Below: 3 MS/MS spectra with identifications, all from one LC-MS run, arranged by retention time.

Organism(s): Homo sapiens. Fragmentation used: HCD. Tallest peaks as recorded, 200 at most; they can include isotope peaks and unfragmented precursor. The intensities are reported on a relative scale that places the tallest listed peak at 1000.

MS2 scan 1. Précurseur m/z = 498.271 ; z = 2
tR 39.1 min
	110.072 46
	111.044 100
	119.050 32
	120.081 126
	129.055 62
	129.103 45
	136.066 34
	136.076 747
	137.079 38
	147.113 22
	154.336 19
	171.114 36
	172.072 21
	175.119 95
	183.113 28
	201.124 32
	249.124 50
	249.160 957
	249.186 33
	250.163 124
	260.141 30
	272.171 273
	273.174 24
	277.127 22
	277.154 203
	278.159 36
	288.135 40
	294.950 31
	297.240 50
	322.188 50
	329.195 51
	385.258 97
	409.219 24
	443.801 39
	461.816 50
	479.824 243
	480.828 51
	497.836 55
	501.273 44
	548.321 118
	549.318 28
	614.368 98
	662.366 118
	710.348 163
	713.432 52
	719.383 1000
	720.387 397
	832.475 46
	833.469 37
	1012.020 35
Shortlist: {"YLGNYIPR": 0.99}
Peak labels:
mz,ion
175.119,y1
272.171,y2
385.258,y3
548.321,y4
662.366,y5
719.383,y6
832.475,y7
277.154,b2
249.160,a2
171.114,int LG
172.072,int GN
136.076,immonium Y
137.079,immonium Y+i
250.163,a2+i
273.174,y2+i
278.159,b2+i
720.387,y6+i

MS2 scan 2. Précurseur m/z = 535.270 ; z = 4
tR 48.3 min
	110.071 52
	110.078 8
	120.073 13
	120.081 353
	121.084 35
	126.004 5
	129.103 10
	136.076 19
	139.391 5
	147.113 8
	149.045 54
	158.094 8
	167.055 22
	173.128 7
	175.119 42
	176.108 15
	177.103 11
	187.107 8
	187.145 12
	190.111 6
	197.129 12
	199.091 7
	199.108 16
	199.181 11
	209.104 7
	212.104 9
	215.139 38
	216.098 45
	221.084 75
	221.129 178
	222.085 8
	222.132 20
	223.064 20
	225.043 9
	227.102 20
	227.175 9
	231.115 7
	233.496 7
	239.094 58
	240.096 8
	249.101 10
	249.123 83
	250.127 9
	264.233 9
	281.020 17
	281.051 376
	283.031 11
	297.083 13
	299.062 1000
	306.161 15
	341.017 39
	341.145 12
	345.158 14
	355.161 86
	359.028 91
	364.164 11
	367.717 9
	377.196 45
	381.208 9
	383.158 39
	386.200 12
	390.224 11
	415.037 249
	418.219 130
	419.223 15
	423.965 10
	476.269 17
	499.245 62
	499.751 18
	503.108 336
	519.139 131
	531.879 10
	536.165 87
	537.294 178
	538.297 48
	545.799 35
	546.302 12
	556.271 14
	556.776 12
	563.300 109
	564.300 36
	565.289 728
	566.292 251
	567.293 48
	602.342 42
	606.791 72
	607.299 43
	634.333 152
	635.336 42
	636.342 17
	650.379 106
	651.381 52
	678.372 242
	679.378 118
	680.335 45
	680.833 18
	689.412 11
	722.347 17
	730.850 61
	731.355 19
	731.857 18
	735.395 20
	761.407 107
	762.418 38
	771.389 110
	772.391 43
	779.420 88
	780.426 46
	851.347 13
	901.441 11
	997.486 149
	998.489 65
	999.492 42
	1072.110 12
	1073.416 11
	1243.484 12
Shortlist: {"RGFGFITFTNPEHASVAMR": 0.99}
Peak labels:
mz,ion
175.119,y1
306.161,y2
377.196,y3
476.269,y4
563.300,y5
634.333,y6
771.389,y7
386.200,y7(2+)
997.486,y9
499.245,y9(2+)
556.271,y10(2+)
606.791,y11(2+)
680.335,y12(2+)
730.850,y13(2+)
418.219,b4
565.289,b5
678.372,b6
779.420,b7
158.094,y1-NH3
722.347,y13-NH3(2+)
761.407,b7-H2O
381.208,b7-H2O(2+)
390.224,a4
537.294,a5
650.379,a6
187.107,int SV
187.145,int IT-CO
197.129,int IT-H2O
199.108,int PE-CO
209.104,int HA
212.104,int NP
215.139,int IT
216.098,int TN
221.129,int TF-CO
227.102,int PE
231.115,int TF-H2O
249.123,int TF
341.145,int NPE
364.164,int PEH
110.071,immonium H
120.081,immonium F
121.084,immonium F+i
222.132,int TF-CO+i
250.127,int TF+i
419.223,b4+i
499.751,y9(2+)+i
538.297,a5+i
556.776,y10(2+)+i
564.300,y5+i
566.292,b5+i
567.293,b5+2i
635.336,y6+i
636.342,y6+2i
651.381,a6+i
679.378,b6+i
680.833,y12(2+)+i
731.355,y13(2+)+i
731.857,y13(2+)+2i
772.391,y7+i
780.426,b7+i
998.489,y9+i
999.492,y9+2i

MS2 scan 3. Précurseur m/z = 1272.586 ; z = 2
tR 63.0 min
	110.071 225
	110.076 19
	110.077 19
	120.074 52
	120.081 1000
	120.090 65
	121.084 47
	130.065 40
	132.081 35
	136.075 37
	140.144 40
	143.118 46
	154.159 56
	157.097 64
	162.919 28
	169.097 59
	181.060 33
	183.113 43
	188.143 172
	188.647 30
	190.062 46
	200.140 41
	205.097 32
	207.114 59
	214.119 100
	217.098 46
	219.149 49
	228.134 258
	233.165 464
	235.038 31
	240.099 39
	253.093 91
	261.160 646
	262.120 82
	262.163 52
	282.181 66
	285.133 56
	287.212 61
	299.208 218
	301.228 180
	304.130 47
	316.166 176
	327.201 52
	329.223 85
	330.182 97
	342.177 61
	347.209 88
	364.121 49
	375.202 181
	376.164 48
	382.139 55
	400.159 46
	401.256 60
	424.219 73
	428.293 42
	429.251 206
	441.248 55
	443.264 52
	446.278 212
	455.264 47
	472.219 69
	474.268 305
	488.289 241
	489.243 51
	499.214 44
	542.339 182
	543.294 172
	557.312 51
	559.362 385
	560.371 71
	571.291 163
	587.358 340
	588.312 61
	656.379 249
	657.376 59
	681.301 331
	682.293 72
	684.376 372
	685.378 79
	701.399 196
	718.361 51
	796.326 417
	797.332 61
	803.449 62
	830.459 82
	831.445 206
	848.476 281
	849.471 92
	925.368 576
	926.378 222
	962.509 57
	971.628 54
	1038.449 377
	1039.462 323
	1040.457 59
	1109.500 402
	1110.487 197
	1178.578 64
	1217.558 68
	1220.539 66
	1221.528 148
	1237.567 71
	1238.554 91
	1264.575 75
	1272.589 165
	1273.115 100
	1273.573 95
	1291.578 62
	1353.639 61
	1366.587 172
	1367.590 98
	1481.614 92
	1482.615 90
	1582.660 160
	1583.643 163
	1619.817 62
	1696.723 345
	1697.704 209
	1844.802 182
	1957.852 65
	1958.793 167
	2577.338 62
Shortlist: {"LFVGGLNFNTDEQALEDHFSSFG": 0.99}
Peak labels:
mz,ion
681.301,y6
796.326,y7
925.368,y8
1038.449,y9
1109.500,y10
1237.567,y11
1366.587,y12
1481.614,y13
1582.660,y14
1696.723,y15
1957.852,y17
261.160,b2
474.268,b5
587.358,b6
701.399,b7
848.476,b8
962.509,b9
1178.578,b11
1619.817,b15
205.097,y2-H2O
1220.539,y11-NH3
684.376,b7-NH3
830.459,b8-H2O
831.445,b8-NH3
233.165,a2
446.278,a5
559.362,a6
1272.589,p(2+)
157.097,int VG
200.140,int LN-CO
214.119,int VGG
228.134,int LN
253.093,int DH
262.120,int NF
285.133,int HF
327.201,int VGGL
342.177,int GGLN
375.202,int LNF
376.164,int NFN
382.139,int EDH
400.159,int DHF
489.243,int LNFN
110.071,immonium H
120.081,immonium F
121.084,immonium F+i
262.163,b2+i
560.371,a6+i
685.378,b7-NH3+i
797.332,y7+i
926.378,y8+i
1367.590,y12+i
1482.615,y13+i